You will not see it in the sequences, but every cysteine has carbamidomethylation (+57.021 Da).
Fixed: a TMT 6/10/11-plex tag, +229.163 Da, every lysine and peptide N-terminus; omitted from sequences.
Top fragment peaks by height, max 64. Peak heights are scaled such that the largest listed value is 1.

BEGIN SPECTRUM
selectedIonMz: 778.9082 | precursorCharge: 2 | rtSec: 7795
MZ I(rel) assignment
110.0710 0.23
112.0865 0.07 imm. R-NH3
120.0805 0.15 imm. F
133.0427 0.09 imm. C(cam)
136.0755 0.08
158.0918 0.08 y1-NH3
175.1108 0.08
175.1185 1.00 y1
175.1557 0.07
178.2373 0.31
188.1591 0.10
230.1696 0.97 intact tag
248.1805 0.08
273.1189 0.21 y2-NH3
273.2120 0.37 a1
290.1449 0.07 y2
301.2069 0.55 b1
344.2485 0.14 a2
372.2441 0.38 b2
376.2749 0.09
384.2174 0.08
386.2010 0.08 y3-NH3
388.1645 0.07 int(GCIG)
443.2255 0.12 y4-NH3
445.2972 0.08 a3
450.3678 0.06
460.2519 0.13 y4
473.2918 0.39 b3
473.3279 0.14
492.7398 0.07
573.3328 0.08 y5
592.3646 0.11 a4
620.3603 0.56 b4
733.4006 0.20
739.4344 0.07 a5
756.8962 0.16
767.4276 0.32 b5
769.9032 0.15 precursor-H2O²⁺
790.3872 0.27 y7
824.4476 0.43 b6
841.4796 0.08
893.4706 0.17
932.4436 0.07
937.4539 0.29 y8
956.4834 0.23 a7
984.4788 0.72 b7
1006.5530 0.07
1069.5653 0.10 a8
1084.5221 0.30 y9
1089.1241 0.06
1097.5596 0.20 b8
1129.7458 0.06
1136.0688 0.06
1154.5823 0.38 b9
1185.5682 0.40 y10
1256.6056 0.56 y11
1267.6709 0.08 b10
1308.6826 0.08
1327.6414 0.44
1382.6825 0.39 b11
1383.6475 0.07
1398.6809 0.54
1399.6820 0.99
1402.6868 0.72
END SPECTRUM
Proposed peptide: AATFFGCIGIDR
Match probability: 99%
Not ruled out: none found
Modified residues: only the fixed ones
Formula: C67[13C]4H110N17[15N]O19S
Share of listed intensity explained: 67%
Backbone bonds with an ion: 11 of 11
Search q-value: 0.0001
From protein: Adenosine kinase (ADK, A0ABI8A0C3)
Taxon: Felis catus
Order not fixed by the main ion series: none

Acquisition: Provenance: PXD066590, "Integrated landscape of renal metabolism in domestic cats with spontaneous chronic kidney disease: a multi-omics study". The origin of the sample is Felis catus. Recorded for this sample: material: kidney medulla. Protein cleavage by trypsin. Data were collected on Orbitrap Fusion Lumos.